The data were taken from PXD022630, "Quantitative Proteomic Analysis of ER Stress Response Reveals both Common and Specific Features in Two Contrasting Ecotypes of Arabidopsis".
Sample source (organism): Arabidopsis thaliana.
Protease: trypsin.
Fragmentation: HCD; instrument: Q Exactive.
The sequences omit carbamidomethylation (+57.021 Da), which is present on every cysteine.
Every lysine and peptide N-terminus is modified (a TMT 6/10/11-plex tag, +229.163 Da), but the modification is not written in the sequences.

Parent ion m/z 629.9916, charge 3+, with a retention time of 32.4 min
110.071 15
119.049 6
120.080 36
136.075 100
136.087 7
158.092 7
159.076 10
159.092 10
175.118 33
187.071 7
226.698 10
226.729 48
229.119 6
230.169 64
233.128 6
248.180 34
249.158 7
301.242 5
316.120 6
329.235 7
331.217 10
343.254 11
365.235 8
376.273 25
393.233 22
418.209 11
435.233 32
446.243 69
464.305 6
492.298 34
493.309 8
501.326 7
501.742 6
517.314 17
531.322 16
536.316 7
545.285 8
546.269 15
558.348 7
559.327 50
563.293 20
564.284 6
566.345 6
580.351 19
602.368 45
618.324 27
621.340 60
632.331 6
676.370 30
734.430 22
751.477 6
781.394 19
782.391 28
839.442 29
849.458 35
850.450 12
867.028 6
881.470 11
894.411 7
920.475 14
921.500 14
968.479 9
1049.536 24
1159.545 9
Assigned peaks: [(175.118, "y1 +R"), (435.233, "y3 +PY"), (563.293, "y4 +Q"), (676.370, "y5 +I"), (839.442, "y6 +Y"), (968.479, "y7 +E"), (393.233, "b1 +Y"), (492.298, "b2 +V"), (621.340, "b3 +E"), (734.430, "b4 +L"), (849.458, "b5 +N[+0.9840]"), (920.475, "b6 +A"), (1049.536, "b7 +E"), (158.092, "y1-NH3"), (418.209, "y3-NH3"), (545.285, "y4-H2O"), (546.269, "y4-NH3"), (365.235, "a1"), (464.305, "a2"), (159.076, "N[+0.9840]A-CO internal"), (187.071, "N[+0.9840]A internal"), (229.119, "VE internal"), (136.075, "imm. Y"), (230.169, "intact tag"), (493.309, "b2 isotope"), (850.450, "b5 isotope")]
Rank 1: YVELN[+0.9840]AEYIQPYR (prob. 99%)
Mods: deamidation on N5 | Bond coverage: 11 of 12 | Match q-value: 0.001 | Observed mass: 1886.953 Da | Stretches of unproven order: P11-Y12